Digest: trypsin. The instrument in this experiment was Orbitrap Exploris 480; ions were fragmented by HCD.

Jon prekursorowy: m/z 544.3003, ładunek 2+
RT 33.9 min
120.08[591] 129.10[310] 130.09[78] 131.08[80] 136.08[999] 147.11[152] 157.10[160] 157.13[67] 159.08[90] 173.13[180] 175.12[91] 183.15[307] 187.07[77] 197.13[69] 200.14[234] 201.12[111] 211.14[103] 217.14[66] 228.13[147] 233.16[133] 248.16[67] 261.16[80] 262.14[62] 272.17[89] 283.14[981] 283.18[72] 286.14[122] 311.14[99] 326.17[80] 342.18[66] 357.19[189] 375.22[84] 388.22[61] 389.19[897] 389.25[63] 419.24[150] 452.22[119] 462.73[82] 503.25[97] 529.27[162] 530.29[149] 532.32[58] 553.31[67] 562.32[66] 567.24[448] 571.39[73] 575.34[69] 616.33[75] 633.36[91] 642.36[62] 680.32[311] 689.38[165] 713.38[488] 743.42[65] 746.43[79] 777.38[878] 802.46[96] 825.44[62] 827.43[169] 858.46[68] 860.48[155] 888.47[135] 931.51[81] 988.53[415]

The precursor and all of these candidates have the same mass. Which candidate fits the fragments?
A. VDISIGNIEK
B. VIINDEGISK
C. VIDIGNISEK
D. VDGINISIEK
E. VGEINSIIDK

Which one? E, VGEINSIIDK.

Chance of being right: 90%
Fragment ions: y1 +K at 147.11; y2 +D at 262.14; y3 +I at 375.22; y5 +SI at 575.34; y6 +N at 689.38; y7 +I at 802.46; y8 +E at 931.51; y9 +G at 988.53; b2 +VG at 157.10; b3 +E at 286.14; b7 at 713.38; y1-NH3 at 130.09; a2 at 129.10